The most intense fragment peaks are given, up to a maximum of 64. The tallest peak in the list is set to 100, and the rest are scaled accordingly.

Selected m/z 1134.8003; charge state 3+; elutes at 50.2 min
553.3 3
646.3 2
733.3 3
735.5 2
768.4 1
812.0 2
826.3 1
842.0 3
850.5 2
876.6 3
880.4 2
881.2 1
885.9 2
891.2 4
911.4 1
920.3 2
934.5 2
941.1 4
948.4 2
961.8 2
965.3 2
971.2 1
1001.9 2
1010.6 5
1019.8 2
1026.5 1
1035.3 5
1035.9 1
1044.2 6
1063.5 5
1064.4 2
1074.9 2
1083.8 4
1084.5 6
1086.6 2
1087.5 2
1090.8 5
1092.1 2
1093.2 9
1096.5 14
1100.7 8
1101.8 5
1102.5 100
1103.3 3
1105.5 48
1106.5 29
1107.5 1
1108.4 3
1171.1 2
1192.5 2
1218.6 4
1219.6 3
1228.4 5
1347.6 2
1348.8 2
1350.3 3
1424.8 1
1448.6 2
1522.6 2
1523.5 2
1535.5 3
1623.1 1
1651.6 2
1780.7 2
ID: [TMT6plex]-HLGS[Phospho]EDDETNDEESSTEIPQFSSC[Carbamidomethyl]SHR - 0.75 or other - 0.25
Neutral mass: 3401.379 Da
Annotated peaks: 733.3 = y6 | 880.4 = y7 +F | 1105.5 = y9 +PQ | 553.3 = y9²⁺ | 1218.6 = y10 +I | 1448.6 = y12 +TE | 876.6 = y15²⁺ +ESS | 941.1 = y16²⁺ +E | 1350.3 = y23²⁺ | 1063.5 = b7 | 1780.7 = b13 | 891.2 = b13²⁺ | 934.5 = b14²⁺ +S | 1093.2 = b17²⁺ +STE | 850.5 = b6-H3PO4 | 842.0 = b13-H3PO4²⁺ | 1100.7 = b18-H3PO4²⁺ | 1102.5 = p-H3PO4³⁺ | 881.2 = y7 iso1 | 1064.4 = b7 iso1 | 1106.5 = y9 iso1 | 1219.6 = y10 iso1

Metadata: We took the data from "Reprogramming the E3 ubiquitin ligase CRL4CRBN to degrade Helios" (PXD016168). Material from Homo sapiens was analysed. Recorded for this sample: run type: fraction series; strain: Jurkat; material: cells; health: T-cell acute lymphoblastic leukemia cell line; time: 4 hours; tmt channels: vehicle (DMSO) x3, ALV1 1 µM, ALV2 1 µM; fraction: 9. Protease for the digest: trypsin. Acquired on Orbitrap Fusion Lumos with CID. Low-resolution MS/MS; allow 0.5 m/z on fragment masses.